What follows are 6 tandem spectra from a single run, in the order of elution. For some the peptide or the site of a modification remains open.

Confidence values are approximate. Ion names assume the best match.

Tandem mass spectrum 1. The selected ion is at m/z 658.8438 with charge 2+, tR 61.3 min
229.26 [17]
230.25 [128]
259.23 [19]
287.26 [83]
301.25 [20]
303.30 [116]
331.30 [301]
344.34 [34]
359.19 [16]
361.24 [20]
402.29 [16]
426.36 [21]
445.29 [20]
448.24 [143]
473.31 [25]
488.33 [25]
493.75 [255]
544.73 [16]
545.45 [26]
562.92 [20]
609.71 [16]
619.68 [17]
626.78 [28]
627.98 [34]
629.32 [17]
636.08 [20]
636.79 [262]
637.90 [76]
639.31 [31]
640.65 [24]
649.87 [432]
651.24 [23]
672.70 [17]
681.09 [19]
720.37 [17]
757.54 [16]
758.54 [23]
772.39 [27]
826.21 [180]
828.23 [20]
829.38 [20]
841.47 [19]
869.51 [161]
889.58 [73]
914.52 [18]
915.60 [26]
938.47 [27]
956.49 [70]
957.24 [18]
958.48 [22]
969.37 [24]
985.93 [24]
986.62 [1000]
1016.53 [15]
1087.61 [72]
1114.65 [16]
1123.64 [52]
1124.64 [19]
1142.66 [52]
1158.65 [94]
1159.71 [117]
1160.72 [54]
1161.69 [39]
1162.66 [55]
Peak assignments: 448.24 is y_3 +SWR, 889.58 is y_7, 445.29 is y_7++, 986.62 is y_8 +P, 493.75 is y_8++, 331.30 is b_1 +[+229.1629]-T, 639.31 is b_4 +PPN, 869.51 is b_6 +TE, 956.49 is b_7 +S, 1142.66 is b_8 +W, 344.34 is y_2-NH3, 938.47 is b_7-H2O, 303.30 is a_1, 649.87 is parent-H2O++
Likeliest peptide: [+229.1629]-TPPNTESWR
Assignment confidence: strong
Runners-up: -
Mods: a TMT 6/10/11-plex tag on the N-terminus
Elemental formula: C55[13C]4H90N15[15N]O18
Cleavages seen: 6 of 8

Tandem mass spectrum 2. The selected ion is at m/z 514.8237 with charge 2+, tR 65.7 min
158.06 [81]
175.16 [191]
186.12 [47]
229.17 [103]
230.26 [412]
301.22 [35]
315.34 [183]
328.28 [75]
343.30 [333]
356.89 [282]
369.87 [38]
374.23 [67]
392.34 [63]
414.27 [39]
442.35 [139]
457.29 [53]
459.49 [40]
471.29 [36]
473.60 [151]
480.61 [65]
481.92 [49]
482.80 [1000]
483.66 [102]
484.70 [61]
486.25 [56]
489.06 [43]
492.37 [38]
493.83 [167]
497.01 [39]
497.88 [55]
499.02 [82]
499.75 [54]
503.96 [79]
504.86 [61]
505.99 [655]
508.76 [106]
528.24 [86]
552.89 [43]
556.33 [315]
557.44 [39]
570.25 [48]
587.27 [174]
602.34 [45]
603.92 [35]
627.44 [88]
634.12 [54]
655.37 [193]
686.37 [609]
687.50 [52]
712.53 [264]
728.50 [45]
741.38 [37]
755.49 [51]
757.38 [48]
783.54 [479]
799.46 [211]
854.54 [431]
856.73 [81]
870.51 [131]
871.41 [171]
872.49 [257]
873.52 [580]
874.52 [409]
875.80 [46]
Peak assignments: 175.16 is y_1 +R, 374.23 is y_4 +GAA, 587.27 is y_6 +NV, 686.37 is y_7 +V, 343.30 is b_1 +[+229.1629]-I, 442.35 is b_2 +V, 556.33 is b_3 +N, 655.37 is b_4 +V, 712.53 is b_5 +G, 783.54 is b_6 +A, 854.54 is b_7 +A, 158.06 is y_1-NH3, 229.17 is y_2-NH3, 570.25 is y_6-NH3, 315.34 is a_1, 414.27 is a_2, 627.44 is a_4, 755.49 is a_6, 505.99 is parent-H2O++, 557.44 is b_3 isotope, 687.50 is y_7 isotope
Likeliest peptide: [+229.1629]-IVNVGAAR
Assignment confidence: very strong
Runners-up: -
Mods: a TMT 6/10/11-plex tag on the N-terminus
Elemental formula: C42[13C]4H82N13[15N]O12
Cleavages seen: 7 of 7

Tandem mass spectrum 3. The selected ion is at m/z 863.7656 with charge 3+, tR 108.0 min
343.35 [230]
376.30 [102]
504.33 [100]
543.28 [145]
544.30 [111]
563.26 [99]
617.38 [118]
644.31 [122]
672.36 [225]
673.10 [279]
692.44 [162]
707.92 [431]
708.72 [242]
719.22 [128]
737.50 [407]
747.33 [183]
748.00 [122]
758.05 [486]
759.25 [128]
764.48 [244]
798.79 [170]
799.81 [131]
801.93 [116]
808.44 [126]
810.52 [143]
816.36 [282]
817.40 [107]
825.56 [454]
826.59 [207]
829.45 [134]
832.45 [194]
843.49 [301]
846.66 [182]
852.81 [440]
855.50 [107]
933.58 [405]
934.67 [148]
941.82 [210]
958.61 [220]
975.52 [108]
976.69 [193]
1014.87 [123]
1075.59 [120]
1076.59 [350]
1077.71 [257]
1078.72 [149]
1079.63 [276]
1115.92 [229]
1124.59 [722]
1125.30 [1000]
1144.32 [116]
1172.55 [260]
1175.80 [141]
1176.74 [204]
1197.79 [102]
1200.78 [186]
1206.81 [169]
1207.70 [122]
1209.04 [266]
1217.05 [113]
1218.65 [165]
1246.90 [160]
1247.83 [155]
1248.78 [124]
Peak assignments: 975.52 is y_8, 1076.59 is y_9 +T, 1175.80 is y_10 +V, 692.44 is y_12++ +HA, 758.05 is y_13++ +M, 719.22 is b_4, 832.45 is b_5 +L, 1075.59 is b_7 +NE, 672.36 is b_9++ +MH, 707.92 is b_10++ +A, 1014.87 is b_16++, 1144.32 is b_18++ +QM, 1077.71 is y_9 isotope
Likeliest peptide: [+229.1629]-SC[+57.0215]LELNEMHAVTTQALQMQR
Assignment confidence: very strong
Runners-up: -
Mods: a TMT 6/10/11-plex tag on the N-terminus and carbamidomethylation on C2
Elemental formula: C104[13C]4H182N31[15N]O35S3
Cleavages seen: 10 of 19

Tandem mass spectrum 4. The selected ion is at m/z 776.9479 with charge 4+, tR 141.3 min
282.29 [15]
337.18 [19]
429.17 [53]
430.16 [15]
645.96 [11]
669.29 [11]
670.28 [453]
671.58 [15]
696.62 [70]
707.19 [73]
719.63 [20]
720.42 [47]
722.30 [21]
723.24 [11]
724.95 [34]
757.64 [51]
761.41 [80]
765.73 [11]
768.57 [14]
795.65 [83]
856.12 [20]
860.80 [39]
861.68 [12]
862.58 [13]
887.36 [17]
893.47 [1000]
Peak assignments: nothing assigned
Likeliest peptide: unassigned

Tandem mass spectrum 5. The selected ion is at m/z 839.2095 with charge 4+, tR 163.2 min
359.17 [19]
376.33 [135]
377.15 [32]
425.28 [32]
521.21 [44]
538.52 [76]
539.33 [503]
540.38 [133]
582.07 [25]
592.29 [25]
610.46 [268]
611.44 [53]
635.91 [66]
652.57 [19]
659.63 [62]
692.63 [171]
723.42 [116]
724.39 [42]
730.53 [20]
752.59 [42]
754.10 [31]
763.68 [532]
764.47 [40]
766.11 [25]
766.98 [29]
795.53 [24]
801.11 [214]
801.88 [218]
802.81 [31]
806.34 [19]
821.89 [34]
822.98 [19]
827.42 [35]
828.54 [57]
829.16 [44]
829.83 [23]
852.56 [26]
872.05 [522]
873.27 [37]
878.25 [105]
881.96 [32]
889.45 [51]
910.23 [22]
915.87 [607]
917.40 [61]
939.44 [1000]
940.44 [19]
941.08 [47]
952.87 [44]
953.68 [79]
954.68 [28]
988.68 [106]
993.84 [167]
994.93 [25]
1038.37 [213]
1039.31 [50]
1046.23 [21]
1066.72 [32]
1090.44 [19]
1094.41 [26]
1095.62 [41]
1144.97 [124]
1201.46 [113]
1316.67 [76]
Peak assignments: 376.33 is y_1 +K[+229.1629], 539.33 is y_2 +Y, 610.46 is y_3 +A, 723.42 is y_4 +L, 852.56 is y_5 +E, 953.68 is y_6 +T, 1066.72 is y_7 +I, 359.17 is b_1 +[+229.1629]-E, 801.88 is b_10++, 881.96 is b_11++ +C[+57.0215], 988.68 is b_14++ +AAA, 1038.37 is b_15++ +V, 1144.97 is b_17++ +NV, 1201.46 is b_18++ +I, 377.15 is y_1 isotope, 540.38 is y_2 isotope, 611.44 is y_3 isotope, 724.39 is y_4 isotope, 954.68 is y_6 isotope
Likeliest peptide: [+229.1629]-EK[+229.1629]LEDESVDVC[+57.0215]AAAVNVITELAYK[+229.1629]
Assignment confidence: very strong
Runners-up: -
Mods: a TMT 6/10/11-plex tag on the N-terminus, a TMT 6/10/11-plex tag on K2, carbamidomethylation on C11 and a TMT 6/10/11-plex tag on K24
Elemental formula: C139[13C]12H248N31[15N]3O48S
Cleavages seen: 12 of 23

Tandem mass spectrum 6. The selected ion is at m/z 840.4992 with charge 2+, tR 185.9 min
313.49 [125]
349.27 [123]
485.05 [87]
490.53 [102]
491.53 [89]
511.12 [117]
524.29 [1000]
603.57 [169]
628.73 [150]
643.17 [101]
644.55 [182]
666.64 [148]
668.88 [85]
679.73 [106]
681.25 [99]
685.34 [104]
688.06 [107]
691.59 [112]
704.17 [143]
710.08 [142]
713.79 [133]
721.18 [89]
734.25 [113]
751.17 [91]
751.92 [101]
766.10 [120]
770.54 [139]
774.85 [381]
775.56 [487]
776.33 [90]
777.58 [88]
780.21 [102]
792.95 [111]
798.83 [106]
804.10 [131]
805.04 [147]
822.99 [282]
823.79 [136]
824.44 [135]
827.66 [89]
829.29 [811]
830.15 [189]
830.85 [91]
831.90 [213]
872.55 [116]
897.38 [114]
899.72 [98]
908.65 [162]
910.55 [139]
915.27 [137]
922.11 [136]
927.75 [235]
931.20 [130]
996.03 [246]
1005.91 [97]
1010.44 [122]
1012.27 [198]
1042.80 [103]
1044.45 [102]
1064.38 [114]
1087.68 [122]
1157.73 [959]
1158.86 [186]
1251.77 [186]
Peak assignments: nothing assigned
Likeliest peptide: unidentified

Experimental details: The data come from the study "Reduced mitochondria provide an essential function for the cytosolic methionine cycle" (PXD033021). The material is from Paratrimastix pyriformis. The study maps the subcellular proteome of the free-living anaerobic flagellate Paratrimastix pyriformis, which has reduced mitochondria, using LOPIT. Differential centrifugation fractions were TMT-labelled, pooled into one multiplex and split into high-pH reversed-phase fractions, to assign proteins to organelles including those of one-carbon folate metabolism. Experimental condition: material: cells; tmt channels: differential centrifugation subcellular fractions (LOPIT). Digestion of the proteins employed trypsin. How were the spectra acquired? On Orbitrap Fusion, using CID. Fragments were measured at unit resolution, so match them within 0.5 m/z.